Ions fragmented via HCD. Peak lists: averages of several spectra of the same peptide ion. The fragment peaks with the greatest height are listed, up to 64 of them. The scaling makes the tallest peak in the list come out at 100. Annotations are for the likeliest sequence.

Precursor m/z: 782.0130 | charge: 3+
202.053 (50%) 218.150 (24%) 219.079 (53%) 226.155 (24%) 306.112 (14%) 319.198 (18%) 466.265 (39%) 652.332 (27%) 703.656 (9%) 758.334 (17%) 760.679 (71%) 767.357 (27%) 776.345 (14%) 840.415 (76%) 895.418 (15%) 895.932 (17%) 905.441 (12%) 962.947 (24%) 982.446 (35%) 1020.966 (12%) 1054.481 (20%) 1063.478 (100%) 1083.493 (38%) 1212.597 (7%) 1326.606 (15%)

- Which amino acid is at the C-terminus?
  Lysine, symbol K.

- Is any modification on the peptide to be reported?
  The answer is yes: oxidation on M2.

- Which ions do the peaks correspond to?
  [(218.150, "y2"), (319.198, "y3"), (466.265, "y4"), (652.332, "y6"), (767.357, "y7"), (895.418, "y8"), (982.446, "y9"), (1083.493, "y10"), (1326.606, "y12"), (840.415, "y15(2+)"), (1063.478, "y19(2+)"), (758.334, "y20(3+)"), (219.079, "b2"), (306.112, "b3"), (895.932, "y16-18(2+)"), (1054.481, "y19-18(2+)"), (760.679, "precursor-64(3+)"), (226.155, "internal PK")]

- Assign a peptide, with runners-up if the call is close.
  AM[+15.9949]SDDEPKQDKTSQDADFTAK
Probability: 99%
Other contenders: n/a